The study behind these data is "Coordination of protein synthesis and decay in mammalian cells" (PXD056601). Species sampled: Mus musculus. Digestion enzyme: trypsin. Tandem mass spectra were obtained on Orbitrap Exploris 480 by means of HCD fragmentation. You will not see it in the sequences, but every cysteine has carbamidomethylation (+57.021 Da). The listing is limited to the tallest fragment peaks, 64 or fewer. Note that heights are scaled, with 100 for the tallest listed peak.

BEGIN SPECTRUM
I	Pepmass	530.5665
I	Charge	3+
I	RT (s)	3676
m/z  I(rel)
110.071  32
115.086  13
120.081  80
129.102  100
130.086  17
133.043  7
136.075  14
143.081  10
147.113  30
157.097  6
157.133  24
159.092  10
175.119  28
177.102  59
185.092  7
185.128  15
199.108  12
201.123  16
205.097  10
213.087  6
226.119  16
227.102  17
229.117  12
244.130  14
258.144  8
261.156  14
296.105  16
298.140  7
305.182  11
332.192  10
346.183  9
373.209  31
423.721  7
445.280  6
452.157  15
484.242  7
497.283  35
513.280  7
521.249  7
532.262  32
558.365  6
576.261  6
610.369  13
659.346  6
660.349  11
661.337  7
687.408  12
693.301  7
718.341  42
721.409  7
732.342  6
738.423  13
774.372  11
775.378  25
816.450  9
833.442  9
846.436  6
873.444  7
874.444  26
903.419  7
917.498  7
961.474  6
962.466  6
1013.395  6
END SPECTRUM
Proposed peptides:
#1 GFSEEHNTWEPEK	probable, 90%
Modifications: none; Monoisotopic mass: 1588.6794 Da; Share of listed intensity explained: 39%; Cleavages seen: 4 of 12; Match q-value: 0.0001; Protein: Chromobox protein homolog 5 (Cbx5, Q61686); Protein positions: 43-55; Protein's organism: Mus musculus; Precursor neutral mass: 1588.678 Da
Peaks accounted for: y1 147.11, y3 373.21, y7 903.42, y11(2+) 693.30, b2 205.10, y1-18 129.10, y1-17 130.09, y2-18 258.14, y4-18 484.24, y9-18(2+) 576.26, a2 177.10, imm(H) 110.07, imm(F) 120.08, imm(W) 159.09
Probable co-eluting peptide: AATEELLANK/2 at m/z 530.29, with b2 143.08, b3 244.13, y2 261.16, y3 332.19, y4 445.28, y7 816.45, y8 917.50